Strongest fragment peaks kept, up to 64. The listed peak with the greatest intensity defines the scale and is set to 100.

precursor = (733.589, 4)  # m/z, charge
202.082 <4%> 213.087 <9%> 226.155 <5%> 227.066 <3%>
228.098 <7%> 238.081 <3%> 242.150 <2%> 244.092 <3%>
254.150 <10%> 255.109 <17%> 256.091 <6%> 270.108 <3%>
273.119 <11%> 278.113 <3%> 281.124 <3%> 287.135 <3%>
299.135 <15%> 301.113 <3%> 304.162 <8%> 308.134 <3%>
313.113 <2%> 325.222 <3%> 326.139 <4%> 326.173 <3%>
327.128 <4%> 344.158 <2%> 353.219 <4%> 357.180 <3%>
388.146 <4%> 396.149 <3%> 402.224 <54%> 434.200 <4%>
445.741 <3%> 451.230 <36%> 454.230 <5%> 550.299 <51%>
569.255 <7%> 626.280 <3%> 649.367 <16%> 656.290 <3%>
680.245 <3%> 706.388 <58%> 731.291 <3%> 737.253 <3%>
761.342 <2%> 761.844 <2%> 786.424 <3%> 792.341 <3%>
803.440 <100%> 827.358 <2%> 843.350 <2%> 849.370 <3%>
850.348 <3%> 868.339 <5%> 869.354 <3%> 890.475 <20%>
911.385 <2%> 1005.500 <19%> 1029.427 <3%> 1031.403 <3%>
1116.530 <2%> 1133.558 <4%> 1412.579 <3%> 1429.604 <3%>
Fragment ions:
m/z 304.162: y2 +ER
m/z 451.230: y3 +F
m/z 550.299: y4 +V
m/z 649.367: y5 +V
m/z 706.388: y6 +G
m/z 803.440: y7 +P
m/z 402.224: y7^2
m/z 890.475: y8 +S
m/z 445.741: y8^2
m/z 1005.500: y9 +D
m/z 1133.558: y10 +Q
m/z 273.119: b3 +ANS
m/z 344.158: b4 +A
m/z 868.339: b9
m/z 1031.403: b10 +Y
m/z 287.135: y2-NH3
m/z 434.200: y3-NH3
m/z 1116.530: y10-NH3
m/z 255.109: b3-H2O
m/z 256.091: b3-NH3
m/z 327.128: b4-NH3
m/z 202.082: int NS
m/z 213.087: int PD
m/z 242.150: int LQ
m/z 244.092: int QD
m/z 254.150: int PGV
m/z 278.113: int YN
m/z 326.173: int PDL
m/z 353.219: int PGVV
m/z 454.230: int PDLQ
m/z 569.255: int PDLQD
m/z 656.290: int PDLQDS
Rank 1: ANSASANDLYNNLTPDLQDSPGVVFER + an aluminium ion in place of three protons (+23.958 Da) (site open)
ID confidence: fairly high, 90%
Protein match: Soluble lytic murein transglycosylase SdpA (sdpA, A0A0H3C7P1); Species: Caulobacter vibrioides; Measured neutral mass: 2930.327 Da

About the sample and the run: The sample originates from Caulobacter vibrioides. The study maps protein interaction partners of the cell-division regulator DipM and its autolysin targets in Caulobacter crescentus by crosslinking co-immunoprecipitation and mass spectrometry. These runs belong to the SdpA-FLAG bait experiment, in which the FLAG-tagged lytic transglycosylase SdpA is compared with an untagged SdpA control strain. Peptides were generated by digestion with trypsin. Acquisition details: instrument Q Exactive Plus, fragmentation HCD.